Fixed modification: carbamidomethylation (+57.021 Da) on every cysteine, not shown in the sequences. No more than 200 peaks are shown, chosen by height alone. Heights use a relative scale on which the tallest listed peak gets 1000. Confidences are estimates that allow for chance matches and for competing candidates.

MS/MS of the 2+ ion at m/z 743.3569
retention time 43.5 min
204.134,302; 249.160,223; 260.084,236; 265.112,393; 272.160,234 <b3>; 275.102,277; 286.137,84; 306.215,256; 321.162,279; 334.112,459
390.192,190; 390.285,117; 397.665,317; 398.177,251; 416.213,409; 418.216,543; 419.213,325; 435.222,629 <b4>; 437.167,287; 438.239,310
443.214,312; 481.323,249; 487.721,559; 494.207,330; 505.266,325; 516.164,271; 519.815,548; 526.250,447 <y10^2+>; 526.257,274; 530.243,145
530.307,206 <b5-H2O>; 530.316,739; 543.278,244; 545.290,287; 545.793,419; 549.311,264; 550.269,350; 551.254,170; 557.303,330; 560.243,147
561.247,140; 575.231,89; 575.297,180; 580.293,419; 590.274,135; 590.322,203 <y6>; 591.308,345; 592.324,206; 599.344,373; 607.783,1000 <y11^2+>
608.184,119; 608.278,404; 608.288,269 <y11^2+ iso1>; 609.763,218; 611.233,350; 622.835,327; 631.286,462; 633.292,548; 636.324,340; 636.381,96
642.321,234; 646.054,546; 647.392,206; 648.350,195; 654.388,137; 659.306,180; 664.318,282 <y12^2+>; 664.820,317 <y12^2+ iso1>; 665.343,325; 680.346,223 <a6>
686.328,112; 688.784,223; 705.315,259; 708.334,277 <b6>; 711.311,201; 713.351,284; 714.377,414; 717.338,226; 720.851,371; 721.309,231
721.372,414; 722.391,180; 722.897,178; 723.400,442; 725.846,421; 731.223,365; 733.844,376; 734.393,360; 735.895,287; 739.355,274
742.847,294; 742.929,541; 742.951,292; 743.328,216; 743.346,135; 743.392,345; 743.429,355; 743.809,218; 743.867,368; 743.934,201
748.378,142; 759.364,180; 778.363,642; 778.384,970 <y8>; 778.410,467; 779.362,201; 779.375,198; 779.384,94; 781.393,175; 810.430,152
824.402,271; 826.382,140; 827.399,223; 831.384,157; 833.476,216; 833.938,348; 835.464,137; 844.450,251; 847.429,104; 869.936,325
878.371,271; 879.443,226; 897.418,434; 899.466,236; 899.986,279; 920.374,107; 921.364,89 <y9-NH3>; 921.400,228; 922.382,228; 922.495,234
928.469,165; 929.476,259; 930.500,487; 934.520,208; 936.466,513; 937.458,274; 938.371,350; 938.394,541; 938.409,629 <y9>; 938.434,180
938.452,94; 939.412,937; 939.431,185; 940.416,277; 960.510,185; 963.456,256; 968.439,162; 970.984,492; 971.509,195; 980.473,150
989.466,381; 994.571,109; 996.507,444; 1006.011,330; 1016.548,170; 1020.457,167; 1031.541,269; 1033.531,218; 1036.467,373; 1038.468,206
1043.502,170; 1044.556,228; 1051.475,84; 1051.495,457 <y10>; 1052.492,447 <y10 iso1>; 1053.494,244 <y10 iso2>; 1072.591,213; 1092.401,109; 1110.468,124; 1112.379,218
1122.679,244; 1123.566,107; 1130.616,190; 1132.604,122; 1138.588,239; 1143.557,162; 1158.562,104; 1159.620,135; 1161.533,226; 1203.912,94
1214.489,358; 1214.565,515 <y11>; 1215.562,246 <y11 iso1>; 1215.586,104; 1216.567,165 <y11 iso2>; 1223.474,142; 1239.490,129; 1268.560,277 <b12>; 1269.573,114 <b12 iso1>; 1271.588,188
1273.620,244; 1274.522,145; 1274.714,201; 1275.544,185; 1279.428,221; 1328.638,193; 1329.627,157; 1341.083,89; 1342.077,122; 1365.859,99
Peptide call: SAIYLCGMGSDIAK
ID confidence: 0.90
Close rivals: nothing close
Modifications: only the fixed ones
Chemical formula: C63H104N16O21S2
Monoisotopic mass: 1484.7003 Da
Precursor mass error: -0.7 ppm
Share of listed intensity explained: 15%
Cleavages seen: 7 of 13
Protein match: Roadblock/LAMTOR2 domain-containing protein (NEF87_002695, A0ABY6HSC1)
Taxon: Candidatus Lokiarchaeum
Precursor neutral mass: 1484.699 Da

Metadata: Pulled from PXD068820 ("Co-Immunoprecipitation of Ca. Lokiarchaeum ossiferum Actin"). The sample was taken from Candidatus Lokiarchaeum ossiferum. The sample: material: formaldehyde-crosslinked cell lysate; treatment: anti-Lokiactin antibody pull-down; extract: immunoprecipitation, on-bead digest. Digestion protease: trypsin. Note that the instrument was timsTOF HT.